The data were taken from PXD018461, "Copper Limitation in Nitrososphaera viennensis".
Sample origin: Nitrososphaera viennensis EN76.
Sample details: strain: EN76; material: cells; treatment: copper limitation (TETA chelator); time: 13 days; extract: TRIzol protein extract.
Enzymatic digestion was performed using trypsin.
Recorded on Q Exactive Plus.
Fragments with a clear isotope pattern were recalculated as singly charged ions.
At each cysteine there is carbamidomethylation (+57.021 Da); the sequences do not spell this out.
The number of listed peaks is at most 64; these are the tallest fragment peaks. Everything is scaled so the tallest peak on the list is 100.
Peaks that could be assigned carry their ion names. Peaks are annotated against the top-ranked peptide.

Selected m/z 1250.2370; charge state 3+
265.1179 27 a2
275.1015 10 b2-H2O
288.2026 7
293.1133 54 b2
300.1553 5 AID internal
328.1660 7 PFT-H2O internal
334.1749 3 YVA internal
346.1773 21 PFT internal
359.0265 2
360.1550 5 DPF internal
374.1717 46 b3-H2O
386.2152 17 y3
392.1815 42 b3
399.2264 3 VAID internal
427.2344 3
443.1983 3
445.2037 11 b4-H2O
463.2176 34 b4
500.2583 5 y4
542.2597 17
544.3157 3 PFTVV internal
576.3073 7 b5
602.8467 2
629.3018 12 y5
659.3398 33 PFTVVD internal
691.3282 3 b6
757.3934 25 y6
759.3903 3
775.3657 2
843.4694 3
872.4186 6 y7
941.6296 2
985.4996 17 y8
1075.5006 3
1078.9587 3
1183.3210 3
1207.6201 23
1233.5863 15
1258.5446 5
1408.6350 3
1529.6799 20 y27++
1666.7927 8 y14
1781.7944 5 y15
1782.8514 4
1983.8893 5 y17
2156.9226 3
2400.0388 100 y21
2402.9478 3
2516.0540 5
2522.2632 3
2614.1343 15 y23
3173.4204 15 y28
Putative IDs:
1. EYVAIDPFTVVDPFGDSDDCTYSAVLDKENPNR | firm, 99%
Modifications: only the fixed ones; Calculated mass: 3747.6887 Da; Mass error: +0.1 ppm; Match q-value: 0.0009